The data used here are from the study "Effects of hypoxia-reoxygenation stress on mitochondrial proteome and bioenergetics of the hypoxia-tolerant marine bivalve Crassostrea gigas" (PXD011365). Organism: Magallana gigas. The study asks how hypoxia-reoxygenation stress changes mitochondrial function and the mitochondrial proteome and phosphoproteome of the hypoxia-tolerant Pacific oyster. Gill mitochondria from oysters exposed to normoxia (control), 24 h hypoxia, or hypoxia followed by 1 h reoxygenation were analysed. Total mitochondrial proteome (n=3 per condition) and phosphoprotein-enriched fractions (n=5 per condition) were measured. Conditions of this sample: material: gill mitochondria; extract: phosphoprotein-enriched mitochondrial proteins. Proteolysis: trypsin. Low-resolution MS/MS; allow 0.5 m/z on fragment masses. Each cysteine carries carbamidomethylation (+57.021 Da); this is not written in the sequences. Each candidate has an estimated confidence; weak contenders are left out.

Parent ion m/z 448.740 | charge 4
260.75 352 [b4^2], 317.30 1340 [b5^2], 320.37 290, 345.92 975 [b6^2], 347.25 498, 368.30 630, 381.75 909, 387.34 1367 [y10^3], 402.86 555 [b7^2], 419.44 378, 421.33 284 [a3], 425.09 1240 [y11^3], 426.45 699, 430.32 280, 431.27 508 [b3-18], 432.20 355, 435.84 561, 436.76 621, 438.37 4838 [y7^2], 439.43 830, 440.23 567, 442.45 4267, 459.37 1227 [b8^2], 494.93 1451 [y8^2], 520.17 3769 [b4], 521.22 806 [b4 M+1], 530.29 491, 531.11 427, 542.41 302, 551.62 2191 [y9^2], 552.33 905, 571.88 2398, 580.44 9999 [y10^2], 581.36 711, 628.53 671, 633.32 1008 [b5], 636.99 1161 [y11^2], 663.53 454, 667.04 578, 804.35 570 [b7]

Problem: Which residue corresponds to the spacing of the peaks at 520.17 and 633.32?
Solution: A difference of 113.15 is observed; it matches leucine or isoleucine (L/I), residue mass 113.08.

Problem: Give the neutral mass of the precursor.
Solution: (m/z − 1.00728) × 4 = 1790.931 Da.

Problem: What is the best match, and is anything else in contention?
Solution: RYEALGNIITDHVYK
Conf.: 99%
Close rivals: n/a

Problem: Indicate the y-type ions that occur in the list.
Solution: y7, y8, y9, y10 and y11.

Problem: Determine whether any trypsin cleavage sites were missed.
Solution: Count: 1. Location: after R1.